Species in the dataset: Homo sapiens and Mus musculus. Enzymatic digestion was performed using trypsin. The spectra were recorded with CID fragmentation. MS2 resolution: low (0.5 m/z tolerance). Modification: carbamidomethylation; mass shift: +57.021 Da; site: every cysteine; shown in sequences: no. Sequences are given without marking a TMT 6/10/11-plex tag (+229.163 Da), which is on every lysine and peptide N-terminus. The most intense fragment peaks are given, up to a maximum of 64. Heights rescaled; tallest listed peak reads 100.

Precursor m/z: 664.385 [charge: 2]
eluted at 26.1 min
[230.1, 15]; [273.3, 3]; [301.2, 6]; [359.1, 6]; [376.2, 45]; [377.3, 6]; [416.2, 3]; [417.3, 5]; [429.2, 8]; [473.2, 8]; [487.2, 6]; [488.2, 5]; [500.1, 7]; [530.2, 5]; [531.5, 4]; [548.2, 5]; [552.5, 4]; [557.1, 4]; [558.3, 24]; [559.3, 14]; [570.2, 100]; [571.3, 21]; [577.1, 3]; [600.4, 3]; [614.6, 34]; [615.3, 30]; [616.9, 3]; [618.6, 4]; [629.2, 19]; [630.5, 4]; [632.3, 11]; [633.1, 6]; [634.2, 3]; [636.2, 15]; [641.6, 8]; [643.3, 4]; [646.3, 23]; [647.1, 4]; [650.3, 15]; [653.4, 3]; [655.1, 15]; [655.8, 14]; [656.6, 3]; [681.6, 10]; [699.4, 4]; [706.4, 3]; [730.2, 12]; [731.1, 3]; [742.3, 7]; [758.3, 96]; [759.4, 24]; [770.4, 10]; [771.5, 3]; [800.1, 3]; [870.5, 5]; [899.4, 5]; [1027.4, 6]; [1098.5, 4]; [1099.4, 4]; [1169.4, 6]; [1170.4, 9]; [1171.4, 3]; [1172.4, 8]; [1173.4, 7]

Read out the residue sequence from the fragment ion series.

The precursor ion (m/z 664.385, charge 2+) has a neutral mass of 1326.755 Da.

y ladder (C-terminus first), start = water + proton (19.018):
y1 376.2: +357.2 = K(+229.16)
y2 473.2: +97.0 = P
y3 570.2: +97.0 = P
y4 699.4: +129.2 = E
y5 770.4: +71.0 = A
y6 899.4: +129.0 = E
Mass difference, last y ion to MH+: 428.4 = a gap that may be A + Q, after taking off the terminal +229.16 (this step gives no order)

Start at 1.007 (a proton) and follow the b series from the N-terminus:
b1 301.2: +300.2 = A with the terminal +229.16
b2 429.2: +128.0 = Q
b3 558.3: +129.1 = E
b4 629.2: +70.9 = A
b5 758.3: +129.1 = E
The gap from the last b ion to the whole peptide (MH+, less water) is 551.5, which corresponds to a gap, not read here

The peptide matched here is AQEAEPPK; its mass is calculated as 1326.755 Da.

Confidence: confident
Labelled peaks:
y1+	376.2
y2+	473.2
y3+	570.2
y4+	699.4
y5+	770.4
y6+	899.4
b1+	301.2
b2+	429.2
b3+	558.3
b4+	629.2
b5+	758.3
y1-NH3+	359.1
a3+	530.2
parent-H2O++	655.1
y1+ iso1	377.3
y3+ iso1	571.3
b5+ iso1	759.4
y5+ iso1	771.5